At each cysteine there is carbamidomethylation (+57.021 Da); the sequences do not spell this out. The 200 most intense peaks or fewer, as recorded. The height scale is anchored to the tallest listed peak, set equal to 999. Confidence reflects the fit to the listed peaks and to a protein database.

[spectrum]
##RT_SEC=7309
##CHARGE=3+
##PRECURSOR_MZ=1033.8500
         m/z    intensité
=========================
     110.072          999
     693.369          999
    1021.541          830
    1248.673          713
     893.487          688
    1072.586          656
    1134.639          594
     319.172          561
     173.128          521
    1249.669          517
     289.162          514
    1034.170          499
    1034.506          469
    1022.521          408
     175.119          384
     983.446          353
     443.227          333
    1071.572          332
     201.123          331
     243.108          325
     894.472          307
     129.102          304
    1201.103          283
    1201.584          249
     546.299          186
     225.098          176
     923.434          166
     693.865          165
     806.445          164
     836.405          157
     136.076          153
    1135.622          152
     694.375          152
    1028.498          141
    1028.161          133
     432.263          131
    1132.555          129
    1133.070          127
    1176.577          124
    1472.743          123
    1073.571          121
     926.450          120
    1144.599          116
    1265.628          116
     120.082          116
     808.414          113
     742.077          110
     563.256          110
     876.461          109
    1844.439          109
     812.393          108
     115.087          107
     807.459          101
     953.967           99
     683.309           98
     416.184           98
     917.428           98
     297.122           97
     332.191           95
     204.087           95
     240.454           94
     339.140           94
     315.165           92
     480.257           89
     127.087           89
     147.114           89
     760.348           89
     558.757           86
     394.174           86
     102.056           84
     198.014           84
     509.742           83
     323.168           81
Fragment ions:
- y1 +R, 175.119
- y3 +GS, 319.172
- y4 +I, 432.263
- y5 +N, 546.299
- y6 +F, 693.369
- y7 +I, 806.445
- y8 +S, 893.487
- y9 +Q, 1021.541
- y10 +L, 1134.639
- y11 +N, 1248.673
- y13 +SH, 1472.743
- y22++, 1132.555
- y23++ +H, 1201.103
- b2 +SL, 201.123
- b3 +N, 315.165
- b4 +Q, 443.227
- b8, 836.405
- b9 +S, 923.434
- b19++, 926.450
- b20++ +N, 983.446
- y8-NH3, 876.461
- b12-H2O, 1176.577
- b19-H2O++, 917.428
- a2, 173.128
- p-NH3+++, 1028.161
- int. HS, 225.098
- int. NQ, 243.108
- int. SHN, 339.140
- immonium H, 110.072
- immonium F, 120.082
- y6 iso1, 694.375
- p-NH3+++ iso1, 1028.498
- y11 iso1, 1249.669
Interpretation: SLNQQGAHSALSSASTSSHNLQSIFNIGSR
Chance of being right: 99%
Elemental formula: C128H207N43O47; Calculated mass: 3098.5130 Da; Share of listed intensity explained: 61%; Cleavages seen: 17 of 29; Source protein: Matrin-3 (MATR3, P43243); Position in protein: 63-92; Taxon: Homo sapiens; Measured neutral mass: 3098.528 Da

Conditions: The sample was taken from Homo sapiens. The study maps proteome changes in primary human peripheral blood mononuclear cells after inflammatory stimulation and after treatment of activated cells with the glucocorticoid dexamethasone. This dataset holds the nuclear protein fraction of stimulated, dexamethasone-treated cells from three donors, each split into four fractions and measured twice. Conditions of this sample: material: peripheral blood mononuclear cells; treatment: inflammatory stimulation plus dexamethasone; extract: nuclear proteins; method: Q Exactive LC-MS/MS. How were the ions fragmented? By HCD.